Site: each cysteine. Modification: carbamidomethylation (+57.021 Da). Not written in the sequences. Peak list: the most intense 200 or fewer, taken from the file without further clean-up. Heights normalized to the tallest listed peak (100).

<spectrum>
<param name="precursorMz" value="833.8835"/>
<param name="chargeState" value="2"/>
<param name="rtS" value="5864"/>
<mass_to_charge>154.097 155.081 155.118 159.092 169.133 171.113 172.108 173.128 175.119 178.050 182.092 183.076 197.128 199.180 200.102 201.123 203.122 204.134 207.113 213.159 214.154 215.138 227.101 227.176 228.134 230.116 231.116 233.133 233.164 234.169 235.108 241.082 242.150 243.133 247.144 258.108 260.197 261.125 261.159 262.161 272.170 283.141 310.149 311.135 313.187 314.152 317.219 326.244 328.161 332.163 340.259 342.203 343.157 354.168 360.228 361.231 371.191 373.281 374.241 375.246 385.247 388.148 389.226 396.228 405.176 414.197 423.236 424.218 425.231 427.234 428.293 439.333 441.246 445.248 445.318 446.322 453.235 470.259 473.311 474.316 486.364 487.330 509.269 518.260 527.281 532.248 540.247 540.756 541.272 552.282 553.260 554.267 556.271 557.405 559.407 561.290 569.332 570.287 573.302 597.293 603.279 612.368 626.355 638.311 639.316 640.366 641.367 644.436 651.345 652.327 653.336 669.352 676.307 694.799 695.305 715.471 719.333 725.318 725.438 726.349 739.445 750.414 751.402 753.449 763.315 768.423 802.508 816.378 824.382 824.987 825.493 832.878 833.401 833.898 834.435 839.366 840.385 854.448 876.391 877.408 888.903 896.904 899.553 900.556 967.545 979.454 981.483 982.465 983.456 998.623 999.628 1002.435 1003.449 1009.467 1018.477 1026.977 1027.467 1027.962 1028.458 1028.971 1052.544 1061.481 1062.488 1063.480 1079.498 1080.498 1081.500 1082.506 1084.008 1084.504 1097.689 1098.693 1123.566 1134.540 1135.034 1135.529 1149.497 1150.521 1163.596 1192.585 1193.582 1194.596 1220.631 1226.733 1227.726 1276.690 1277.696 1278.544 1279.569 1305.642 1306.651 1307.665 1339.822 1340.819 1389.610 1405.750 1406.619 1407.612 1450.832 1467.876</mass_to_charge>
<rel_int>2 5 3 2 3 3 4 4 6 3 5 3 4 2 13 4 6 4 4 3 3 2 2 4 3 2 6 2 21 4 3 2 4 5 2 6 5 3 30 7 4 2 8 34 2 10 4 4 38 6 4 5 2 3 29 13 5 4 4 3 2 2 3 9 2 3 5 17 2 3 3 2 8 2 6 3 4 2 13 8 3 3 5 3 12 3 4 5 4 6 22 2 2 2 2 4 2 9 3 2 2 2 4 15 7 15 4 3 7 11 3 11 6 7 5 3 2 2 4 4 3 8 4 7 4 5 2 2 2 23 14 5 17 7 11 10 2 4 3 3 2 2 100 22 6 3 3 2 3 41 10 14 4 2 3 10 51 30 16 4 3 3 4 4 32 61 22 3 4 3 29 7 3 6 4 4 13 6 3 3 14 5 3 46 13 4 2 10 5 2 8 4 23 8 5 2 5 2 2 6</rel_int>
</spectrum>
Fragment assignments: 261.159 (b2) | 233.164 (a2) | 1002.435 (y8) | 1149.497 (y9) | 839.366 (y7) | 1278.544 (y10) | 694.799 (y11-H2O++) | 262.161 (b2 iso1) | 676.307 (y6) | 1389.610 (y11-NH3) | 695.305 (y11-H2O++ iso1) | 1406.619 (y11) | 317.219 (y3) | 561.290 (y5) | 204.134 (y2) | 234.169 (a2 iso1) | 518.260 (b4) | 1407.612 (y11 iso1)
Possible peptides:
#1 FLQEFYYDDELGK [90%]
Elemental formula: C79H107N15O25
Explained intensity: 10%
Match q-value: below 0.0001
Protein: DNA replication licensing factor MCM7 (Mcm7, A0A8C2MVH8)
Location: 16-28
Order not shown by the fragments: F1-L2, D9-E10, G12-K13
Looks chimeric with: QAQIEVVPSASALIIK/2 at m/z 833.99, with 200.102 (b2) | 260.197 (y2) | 328.161 (b3) | 373.281 (y3) | 441.246 (b4) | 486.364 (y4) | 570.287 (b5) | 644.436 (y6) | 669.352 (b6) | 715.471 (y7) | 768.423 (b7) | 899.553 (y9) | 998.623 (y10) | 1097.689 (y11) | 1226.733 (y12) | 1339.822 (y13) | 1467.876 (y14)

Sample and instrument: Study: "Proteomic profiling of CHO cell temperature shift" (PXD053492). organism=Cricetulus griseus. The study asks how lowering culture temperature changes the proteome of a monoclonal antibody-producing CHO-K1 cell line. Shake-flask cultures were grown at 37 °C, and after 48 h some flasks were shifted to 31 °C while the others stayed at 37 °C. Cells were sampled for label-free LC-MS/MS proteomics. Proteins were digested with trypsin. Spectra were acquired by HCD fragmentation; the instrument was Orbitrap Eclipse.